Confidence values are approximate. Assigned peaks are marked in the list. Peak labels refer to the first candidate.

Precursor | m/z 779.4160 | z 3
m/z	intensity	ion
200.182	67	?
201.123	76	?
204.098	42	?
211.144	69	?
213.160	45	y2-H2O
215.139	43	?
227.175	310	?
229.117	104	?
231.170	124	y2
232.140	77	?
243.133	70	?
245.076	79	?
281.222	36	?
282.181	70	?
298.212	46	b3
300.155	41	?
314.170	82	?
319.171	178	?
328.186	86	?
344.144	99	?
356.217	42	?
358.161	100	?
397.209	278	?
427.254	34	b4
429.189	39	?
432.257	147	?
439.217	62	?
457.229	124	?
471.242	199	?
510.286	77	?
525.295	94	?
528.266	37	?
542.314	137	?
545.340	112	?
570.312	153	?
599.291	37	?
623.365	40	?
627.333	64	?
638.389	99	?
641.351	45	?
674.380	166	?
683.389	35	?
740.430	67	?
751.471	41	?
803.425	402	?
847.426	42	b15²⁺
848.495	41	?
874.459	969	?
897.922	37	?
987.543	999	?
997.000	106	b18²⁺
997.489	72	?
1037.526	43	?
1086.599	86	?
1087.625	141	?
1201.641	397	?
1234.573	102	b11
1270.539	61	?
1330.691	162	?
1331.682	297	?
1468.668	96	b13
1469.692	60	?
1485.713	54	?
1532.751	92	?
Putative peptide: VVVEM(+15.99)GGDRQFSFKPLADLLV (fairly high, 90%)
Elemental formula: C106H170N26O31S
Calculated monoisotopic mass: 2335.2246 Da
Intensity explained: 7%
From protein: NAD(P)H-quinone oxidoreductase subunit N (ndhN, B1XK97)
Observed mass: 2335.226 Da
Order taken from the database: M5-F11, S12-F13, K14-P15, L16-D18, L20-V21

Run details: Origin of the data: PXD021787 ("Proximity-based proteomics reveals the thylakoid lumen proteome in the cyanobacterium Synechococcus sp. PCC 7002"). Organisms in this study: Synechococcus sp. and Picosynechococcus sp. PCC 7002. APEX2 proximity labelling was used to map the thylakoid lumen proteome of the cyanobacterium Synechococcus sp. PCC 7002. Biotinylated proteins from cells expressing lumen-targeted PsbU-APEX2 were compared with those from cells expressing cytoplasmic GFP-APEX2 (two independent samples each) by label-free proteomics. Sample details: strain: PCC 7002; material: cells; medium: A+ medium, 37 °C, continuous light; treatment: biotin-phenol 2.5 mM 30 min then H2O2 10 mM 1 min (APEX2 labelling); extract: streptavidin enrichment of biotinylated proteins, on-bead trypsin digest. The proteins had been digested by trypsin. MS/MS acquired on Q Exactive HF-X. Peaks come from MaxQuant's processed lists, in which most multiply charged fragments are given as 1+.